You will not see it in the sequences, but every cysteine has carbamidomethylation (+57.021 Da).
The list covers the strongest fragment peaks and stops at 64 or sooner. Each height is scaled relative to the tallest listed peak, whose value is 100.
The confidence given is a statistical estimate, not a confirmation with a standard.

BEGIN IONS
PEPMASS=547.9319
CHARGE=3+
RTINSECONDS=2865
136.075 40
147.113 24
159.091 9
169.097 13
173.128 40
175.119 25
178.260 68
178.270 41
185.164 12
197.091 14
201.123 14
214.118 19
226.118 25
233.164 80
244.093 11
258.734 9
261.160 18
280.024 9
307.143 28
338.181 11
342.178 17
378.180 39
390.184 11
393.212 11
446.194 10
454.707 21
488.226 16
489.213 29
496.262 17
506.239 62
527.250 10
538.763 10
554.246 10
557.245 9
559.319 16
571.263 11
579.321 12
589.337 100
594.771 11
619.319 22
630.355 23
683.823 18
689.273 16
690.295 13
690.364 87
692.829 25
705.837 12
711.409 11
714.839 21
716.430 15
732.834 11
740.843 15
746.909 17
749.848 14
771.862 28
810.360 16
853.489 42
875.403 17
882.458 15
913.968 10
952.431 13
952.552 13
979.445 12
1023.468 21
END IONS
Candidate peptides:
1. VNQIGSVTEAIQACK + an aluminium ion in place of three protons (+23.958 Da) (site open) [fairly high, 90%]
Protein match: phosphopyruvate hydratase (ENO2, A0A096MTX5)
Residues: 344-358
Neutral mass: 1640.774 Da
Peak identities: 147.113: y1 | 197.091: b2-NH3 | 214.118: b2 | 307.143: y2 | 342.178: b3 | 378.180: y3 | 488.226: y4-H2O | 489.213: y4-NH3 | 506.239: y4 | 557.245: y10-NH3(2+) | 619.319: y5 | 690.364: y6 | 705.837: y13-H2O(2+) | 714.839: y13(2+) | 771.862: y14(2+) | 952.431: b9 | 1023.468: b10

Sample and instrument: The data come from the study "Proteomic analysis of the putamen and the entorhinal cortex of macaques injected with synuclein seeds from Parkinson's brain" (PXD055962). Recorded for this sample: organism: Papio (baboon). Cleaved with trypsin. Spectra were acquired by HCD fragmentation; the instrument was Orbitrap Fusion Lumos.